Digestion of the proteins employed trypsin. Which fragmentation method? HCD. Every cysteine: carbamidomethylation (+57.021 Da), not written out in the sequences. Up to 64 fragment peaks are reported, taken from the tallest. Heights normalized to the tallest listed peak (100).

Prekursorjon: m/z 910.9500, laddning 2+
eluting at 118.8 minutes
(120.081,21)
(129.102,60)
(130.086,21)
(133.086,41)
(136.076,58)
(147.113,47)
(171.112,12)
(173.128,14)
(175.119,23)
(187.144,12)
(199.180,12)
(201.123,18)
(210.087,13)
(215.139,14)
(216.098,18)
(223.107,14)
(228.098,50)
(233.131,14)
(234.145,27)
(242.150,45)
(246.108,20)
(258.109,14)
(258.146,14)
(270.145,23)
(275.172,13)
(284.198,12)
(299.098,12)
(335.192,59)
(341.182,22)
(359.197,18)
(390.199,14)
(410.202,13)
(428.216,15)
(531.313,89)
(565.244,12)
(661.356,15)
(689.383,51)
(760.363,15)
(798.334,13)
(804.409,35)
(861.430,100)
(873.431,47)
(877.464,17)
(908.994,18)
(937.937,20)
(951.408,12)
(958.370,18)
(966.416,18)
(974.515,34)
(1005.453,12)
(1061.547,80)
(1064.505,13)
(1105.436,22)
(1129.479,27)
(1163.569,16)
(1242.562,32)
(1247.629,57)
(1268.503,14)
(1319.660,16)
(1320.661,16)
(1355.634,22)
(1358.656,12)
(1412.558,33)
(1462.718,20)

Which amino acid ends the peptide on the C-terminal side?
Lysine, K.

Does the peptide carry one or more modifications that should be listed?
Yes, report deamidation on N11.

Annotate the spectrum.
- 861.430: y9
- 531.313: y5
- 1061.547: y11
- 129.102: y1-H2O
- 335.192: y3
- 1247.629: y12
- 689.383: y7
- 228.098: b3-H2O
- 873.431: y17-H2O(2+)
- 147.113: y1
- 804.409: y8
- 974.515: y10
- 234.145: y2
- 341.182: b4-H2O
- 130.086: y1-NH3
- 246.108: b3
- 1462.718: y14
- 216.098: int(SQ)
- 201.123: int(LS)
- 760.363: b7
- 428.216: b5-H2O
- 215.139: int(TL)
- 173.128: int(LS-CO)
- 258.146: int(SLG)
- 171.112: int(LG)
- 187.144: int(TL-CO)
- 1358.656: y13-NH3

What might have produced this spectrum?
GSTLSQWSLGN[Deamidated]GTPVTSK
Certainty: 99%
Also possible: none